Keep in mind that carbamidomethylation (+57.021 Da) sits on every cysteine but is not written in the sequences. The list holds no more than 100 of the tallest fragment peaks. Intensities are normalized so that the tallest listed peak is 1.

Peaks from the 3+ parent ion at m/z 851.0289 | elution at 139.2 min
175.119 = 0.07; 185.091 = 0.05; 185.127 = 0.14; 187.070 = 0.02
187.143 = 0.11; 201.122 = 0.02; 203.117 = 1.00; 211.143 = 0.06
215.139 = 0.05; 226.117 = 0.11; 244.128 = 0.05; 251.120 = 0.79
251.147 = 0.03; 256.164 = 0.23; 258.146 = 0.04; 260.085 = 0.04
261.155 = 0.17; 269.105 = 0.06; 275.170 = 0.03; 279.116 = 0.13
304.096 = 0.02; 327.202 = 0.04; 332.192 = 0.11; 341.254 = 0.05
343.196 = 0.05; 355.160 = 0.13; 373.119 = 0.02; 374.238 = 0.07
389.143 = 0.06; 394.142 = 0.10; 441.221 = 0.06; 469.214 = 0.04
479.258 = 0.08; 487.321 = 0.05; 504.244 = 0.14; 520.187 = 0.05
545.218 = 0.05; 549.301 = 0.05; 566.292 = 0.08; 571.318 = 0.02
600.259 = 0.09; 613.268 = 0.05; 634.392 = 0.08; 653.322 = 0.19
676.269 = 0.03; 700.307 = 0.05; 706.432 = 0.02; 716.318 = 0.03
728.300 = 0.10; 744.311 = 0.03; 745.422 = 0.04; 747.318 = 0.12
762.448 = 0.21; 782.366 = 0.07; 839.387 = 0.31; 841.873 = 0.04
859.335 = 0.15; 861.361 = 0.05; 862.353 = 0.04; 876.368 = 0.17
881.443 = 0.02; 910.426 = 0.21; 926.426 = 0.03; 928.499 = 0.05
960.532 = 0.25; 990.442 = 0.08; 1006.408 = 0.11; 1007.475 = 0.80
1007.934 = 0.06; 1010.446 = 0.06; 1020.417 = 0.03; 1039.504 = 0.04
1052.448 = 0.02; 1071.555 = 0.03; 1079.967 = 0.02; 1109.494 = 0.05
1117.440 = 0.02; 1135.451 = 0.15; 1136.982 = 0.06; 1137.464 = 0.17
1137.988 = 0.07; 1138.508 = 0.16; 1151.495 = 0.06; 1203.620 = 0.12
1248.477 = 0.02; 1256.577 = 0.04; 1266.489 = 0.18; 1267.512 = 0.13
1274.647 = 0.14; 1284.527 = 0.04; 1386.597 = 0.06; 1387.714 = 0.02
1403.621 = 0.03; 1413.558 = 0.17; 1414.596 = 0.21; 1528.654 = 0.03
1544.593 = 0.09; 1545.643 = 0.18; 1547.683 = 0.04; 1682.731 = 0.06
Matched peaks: 261.155 is y2 +NK, 332.192 is y3 +A, 479.258 is y4 +F, 566.292 is y5 +S, 653.322 is y6 +S, 782.366 is y7 +E, 839.387 is y8 +G, 910.426 is y9 +A, 1007.475 is y10 +P, 504.244 is y10 2+, 1138.508 is y11 +M, 1682.731 is y15, 841.873 is y15 2+, 1136.982 is y21 2+, 279.116 is b2 +FM, 394.142 is b3 +D, 1006.408 is b9, 1284.527 is b11 +MF, 1413.558 is b12 +E, 1544.593 is b13 +M, 244.128 is y2-NH3, 990.442 is y10-NH3, 1528.654 is y14-NH3, 520.187 is b5-H2O, 1266.489 is b11-H2O, 251.120 is a2, 185.091 is internal SP, 187.070 is internal GE, 226.117 is internal PAG, 260.085 is internal DGS, 269.105 is internal HM, 304.096 is internal MDG, 355.160 is internal PAGE, 545.218 is internal HMFE, 600.259 is internal PYAHM
Peptide: FMDGSPYAHMFEMPAGESSFANK
Assignment confidence: 0.99
Modifications: none | Chemical formula: C113H159N27O35S3 | Intensity explained: 47% | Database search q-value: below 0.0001 | Species: Mus musculus | Precursor neutral mass: 2550.065 Da | Order taken from the database: F1-M2, G4-A8, M10-F11, N22-K23

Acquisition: Sample species: Mus musculus. Experimental condition: material: whole brain lysate immunoprecipitate; treatment: anti-Gαo IP, GTPγS; dose: 100 µM nucleotide; extract: gel plug in-gel tryptic digest. The sample was digested using trypsin. What were the spectra measured on? Q Exactive Plus.